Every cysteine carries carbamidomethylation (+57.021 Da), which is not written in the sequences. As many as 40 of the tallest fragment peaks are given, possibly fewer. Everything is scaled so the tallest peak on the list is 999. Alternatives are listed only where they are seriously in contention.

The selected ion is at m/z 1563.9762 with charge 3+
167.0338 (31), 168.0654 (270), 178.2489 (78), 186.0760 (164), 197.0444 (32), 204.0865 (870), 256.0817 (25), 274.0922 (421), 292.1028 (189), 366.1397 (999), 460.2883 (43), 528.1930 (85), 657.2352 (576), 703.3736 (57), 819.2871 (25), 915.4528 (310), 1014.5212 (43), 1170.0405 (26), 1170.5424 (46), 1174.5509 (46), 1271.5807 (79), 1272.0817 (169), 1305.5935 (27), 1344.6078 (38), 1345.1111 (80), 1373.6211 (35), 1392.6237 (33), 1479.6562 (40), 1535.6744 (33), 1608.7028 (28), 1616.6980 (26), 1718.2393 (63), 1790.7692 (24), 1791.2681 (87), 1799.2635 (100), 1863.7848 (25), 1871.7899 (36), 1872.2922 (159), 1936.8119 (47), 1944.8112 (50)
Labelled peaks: ox HexNAc-2H2O at 168.0654, ox HexNAc-H2O at 186.0760, ox HexNAc at 204.0865, ox NeuAc-H2O at 274.0922, ox NeuAc at 292.1028, ox HexHexNAc at 366.1397, y4 at 460.2883, ox Hex2HexNAc at 528.1930, ox HexHexNAcNeuAc at 657.2352, y6 at 703.3736, y8 at 915.4528, y9 at 1014.5212, Y0++ at 1170.0405, Y0++ 13C at 1170.5424, y10 at 1174.5509, Y1++ at 1271.5807, Y1++ 13C at 1272.0817, y11 at 1305.5935, Y1+Fuc++ at 1344.6078, Y1+Fuc++ 13C at 1345.1111, y12 at 1392.6237, y13 at 1479.6562
Plausible peptides:
- GLTFQQN(+2350.83)ASSMCVPDQDTAIR (confidence 0.90)
Modifications: an N-glycan of composition HexNAc4Hex5Fuc1NeuAc2 on N7; Elemental formula: C186H301N35O100S2; Monoisotopic mass: 4688.8985 Da; Precursor error: +1.8 ppm; Intensity explained: 84%; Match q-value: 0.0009; Observed mass: 4688.907 Da

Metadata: The origin of the sample is Homo sapiens. Enzyme used for proteolysis: trypsin. Acquisition details: instrument Orbitrap Fusion Lumos, fragmentation HCD.